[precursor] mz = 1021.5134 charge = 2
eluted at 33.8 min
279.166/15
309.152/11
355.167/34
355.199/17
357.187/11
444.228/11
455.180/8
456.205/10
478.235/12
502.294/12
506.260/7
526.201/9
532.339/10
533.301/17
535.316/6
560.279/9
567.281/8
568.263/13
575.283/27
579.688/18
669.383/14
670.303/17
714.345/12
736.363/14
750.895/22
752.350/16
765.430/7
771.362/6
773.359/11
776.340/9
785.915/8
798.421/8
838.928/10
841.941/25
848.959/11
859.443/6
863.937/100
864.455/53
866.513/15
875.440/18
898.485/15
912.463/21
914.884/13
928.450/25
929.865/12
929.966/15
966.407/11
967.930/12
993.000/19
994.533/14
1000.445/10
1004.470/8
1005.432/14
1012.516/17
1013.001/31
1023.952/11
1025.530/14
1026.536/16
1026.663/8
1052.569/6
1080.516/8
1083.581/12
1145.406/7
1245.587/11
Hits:
- SVEPEQTFVIDEHKEVR - 99%
Modified residues: none | Chemical formula: C89H140N24O31 | Theoretical neutral mass: 2041.0116 Da | Precursor error: +0.3 ppm | Bonds covered: 8 of 16 | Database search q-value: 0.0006 | Measured neutral mass: 2041.012 Da | Order not shown by the fragments: S1-V2, P4-E5, F8-V9, E12-R17
Fragment matches: 863.937 y14^2, 1013.001 parent-NH3^2, 928.450 y15^2, 750.895 y12^2, 912.463 y7, 670.303 b6, 1012.516 parent-H2O^2, 1026.536 y8 13C, 1025.530 y8, 1245.587 b11, 1000.445 b9-NH3, 456.205 internal PEQT, 771.362 b7

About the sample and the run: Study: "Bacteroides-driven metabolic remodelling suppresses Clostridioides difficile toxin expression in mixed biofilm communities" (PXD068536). Source species: Phocaeicola dorei CL02T00C15. Cleavage enzyme: trypsin. These spectra were measured on timsTOF Pro.